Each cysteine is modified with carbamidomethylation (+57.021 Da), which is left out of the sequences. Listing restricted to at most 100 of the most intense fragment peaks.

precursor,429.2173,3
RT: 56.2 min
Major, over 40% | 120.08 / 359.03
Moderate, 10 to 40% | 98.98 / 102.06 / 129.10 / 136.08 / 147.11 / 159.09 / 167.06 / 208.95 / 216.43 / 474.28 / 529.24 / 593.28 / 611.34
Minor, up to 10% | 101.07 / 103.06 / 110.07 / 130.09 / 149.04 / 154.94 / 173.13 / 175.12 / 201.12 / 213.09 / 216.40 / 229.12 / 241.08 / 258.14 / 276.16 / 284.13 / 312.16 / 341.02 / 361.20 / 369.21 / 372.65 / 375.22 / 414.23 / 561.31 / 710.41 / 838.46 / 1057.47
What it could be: {"APDIQEAWVEK": 0.90}
PTMs: none
Chemical formula: C58H88N14O19
Theoretical neutral mass: 1284.6350 Da
Protein match: ABC transporter permease (IGS65_003815, A0AAX1K4F8)
Protein positions: 86-96
Organism: Streptococcus mutans
Neutral mass: 1284.630 Da
Order taken from the database: A1-D3, I4-A7
Interpreted peaks:
- 101.07: imm. Q
- 102.06: imm. E
- 129.10: y1-H2O+
- 130.09: y1-NH3+
- 147.11: y1+
- 159.09: imm. W
- 258.14: y2-H2O+
- 276.16: y2+
- 284.13: b3+
- 375.22: y3+
- 561.31: y4+

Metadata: In terms of species, the sample is from Streptococcus mutans serotype C. Conditions of this sample: material: cytoplasmic membrane; medium: Terleckyj defined medium; genotype: srtA deletion. The peptides come from proteins digested with trypsin. What were the spectra measured on? Q Exactive HF.